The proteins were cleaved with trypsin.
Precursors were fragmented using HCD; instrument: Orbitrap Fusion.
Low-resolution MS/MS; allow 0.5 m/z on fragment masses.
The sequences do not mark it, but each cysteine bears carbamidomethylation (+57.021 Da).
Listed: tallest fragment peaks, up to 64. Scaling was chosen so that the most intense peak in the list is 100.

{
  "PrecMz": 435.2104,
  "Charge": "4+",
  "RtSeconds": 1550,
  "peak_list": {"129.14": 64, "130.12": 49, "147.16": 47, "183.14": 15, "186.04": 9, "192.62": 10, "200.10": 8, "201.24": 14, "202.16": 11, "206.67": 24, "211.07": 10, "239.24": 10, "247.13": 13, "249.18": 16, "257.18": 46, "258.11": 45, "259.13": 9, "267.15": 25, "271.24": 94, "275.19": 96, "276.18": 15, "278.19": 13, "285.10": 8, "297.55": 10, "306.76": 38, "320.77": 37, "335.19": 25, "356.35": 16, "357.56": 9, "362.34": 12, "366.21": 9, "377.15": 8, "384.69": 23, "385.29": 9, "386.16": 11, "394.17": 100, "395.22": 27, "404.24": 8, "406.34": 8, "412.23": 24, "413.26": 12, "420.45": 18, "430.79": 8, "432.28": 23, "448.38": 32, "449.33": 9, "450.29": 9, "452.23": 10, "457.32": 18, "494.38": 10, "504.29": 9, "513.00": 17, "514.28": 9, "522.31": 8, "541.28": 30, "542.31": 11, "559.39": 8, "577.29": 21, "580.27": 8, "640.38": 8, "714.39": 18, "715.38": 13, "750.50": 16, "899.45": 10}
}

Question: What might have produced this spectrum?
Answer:
- HHHEVAGAGQHELGMK (confident)

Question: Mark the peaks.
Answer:
394.17	b3-H2O
275.19	b2
271.24	b4(2+)
129.14	y1-H2O
147.16	y1
257.18	b2-H2O
320.77	b5(2+)
448.38	y4
541.28	b4
395.22	b3-H2O+i
335.19	y3
412.23	b3
206.67	b3(2+)
384.69	b7(2+)
577.29	y5
420.45	b8(2+)
714.39	y6
513.00	b10(2+)
356.35	b6(2+)
278.19	y2
247.13	a2
542.31	b4+i
899.45	y8
514.28	y10(2+)
450.29	y8(2+)
449.33	y4+i
640.38	b5